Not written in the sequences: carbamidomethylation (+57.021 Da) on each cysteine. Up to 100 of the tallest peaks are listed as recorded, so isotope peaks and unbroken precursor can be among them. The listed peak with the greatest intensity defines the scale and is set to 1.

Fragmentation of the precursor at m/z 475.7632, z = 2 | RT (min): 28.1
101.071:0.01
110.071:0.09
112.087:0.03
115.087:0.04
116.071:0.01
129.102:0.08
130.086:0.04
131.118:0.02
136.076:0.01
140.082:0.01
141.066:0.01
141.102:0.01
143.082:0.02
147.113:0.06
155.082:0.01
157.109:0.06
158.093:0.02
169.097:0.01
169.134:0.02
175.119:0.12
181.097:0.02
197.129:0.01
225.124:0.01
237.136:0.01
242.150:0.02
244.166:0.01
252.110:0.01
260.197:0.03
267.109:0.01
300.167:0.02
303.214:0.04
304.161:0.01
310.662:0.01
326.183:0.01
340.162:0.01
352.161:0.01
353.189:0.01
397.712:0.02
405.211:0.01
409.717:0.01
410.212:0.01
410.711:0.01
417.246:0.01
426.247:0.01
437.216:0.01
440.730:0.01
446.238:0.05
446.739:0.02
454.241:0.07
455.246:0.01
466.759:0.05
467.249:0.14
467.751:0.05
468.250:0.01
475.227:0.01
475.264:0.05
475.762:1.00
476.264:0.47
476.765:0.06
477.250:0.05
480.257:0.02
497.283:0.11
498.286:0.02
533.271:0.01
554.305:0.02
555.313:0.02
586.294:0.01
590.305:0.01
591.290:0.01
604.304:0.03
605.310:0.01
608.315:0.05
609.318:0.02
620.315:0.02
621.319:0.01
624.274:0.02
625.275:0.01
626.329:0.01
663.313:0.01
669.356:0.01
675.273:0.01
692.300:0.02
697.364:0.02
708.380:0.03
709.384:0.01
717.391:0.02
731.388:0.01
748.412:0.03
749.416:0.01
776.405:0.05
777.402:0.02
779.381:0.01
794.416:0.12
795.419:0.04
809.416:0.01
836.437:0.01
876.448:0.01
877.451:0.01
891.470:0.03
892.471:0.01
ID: RPAEPGPAR (99%)
Elemental formula: C40H67N15O12
Precursor mass error: +2.6 ppm
Cleavages seen: 7 of 8
Protein's organism: Homo sapiens
Residues whose order the peaks leave open: P5-G6
Annotated peaks: 175.119 [y1], 497.283 [y5], 626.329 [y6], 697.364 [y7], 794.416 [y8], 397.712 [y8^2], 454.241 [b4], 608.315 [b6], 353.189 [b7^2], 776.405 [b8], 157.109 [y1-18], 158.093 [y1-17], 326.183 [y3-17], 480.257 [y5-17], 237.136 [b2-17], 437.216 [b4-17], 590.305 [b6-18], 591.290 [b6-17], 426.247 [a4], 748.412 [a8], 466.759 [prec-18^2], 467.249 [prec-17^2], 475.762 [prec^2], 112.087 [immonium R-17], 455.246 [b4 isotope], 467.751 [prec-17^2 isotope], 468.250 [prec-17^2 2nd isotope], 476.264 [prec^2 isotope], 476.765 [prec^2 2nd isotope], 498.286 [y5 isotope], 609.318 [b6 isotope], 749.416 [a8 isotope], 777.402 [b8 isotope], 795.419 [y8 isotope]

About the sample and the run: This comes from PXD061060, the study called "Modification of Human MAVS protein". Sample origin: Homo sapiens. Proteolysis: trypsin. The instrument in this experiment was Orbitrap Exploris 480; ions were fragmented by HCD.